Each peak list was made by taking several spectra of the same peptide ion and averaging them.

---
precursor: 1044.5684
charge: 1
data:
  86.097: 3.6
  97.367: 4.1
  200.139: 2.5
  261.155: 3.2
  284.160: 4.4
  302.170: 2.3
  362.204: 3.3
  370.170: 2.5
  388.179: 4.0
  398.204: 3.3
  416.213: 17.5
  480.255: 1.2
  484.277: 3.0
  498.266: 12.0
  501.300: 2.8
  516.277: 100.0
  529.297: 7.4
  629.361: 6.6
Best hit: STLNIPGTGGK
Confidence: 99%
Modifications: none
Matched intensity: 88%
Residues the ladder does not order: S1-L3, P6-G7, G9-K11
Peak assignments:
- imm L/I, 86.097
- y3, 261.155
- b3, 302.170
- y4, 362.204
- int(PGTGG), 370.170
- b4, 416.213
- y6-H2O, 498.266
- a5, 501.300
- y6, 516.277
- b5, 529.297
- y7, 629.361

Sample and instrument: The sample is from Escherichia coli. For these spectra the fragmentation method was HCD.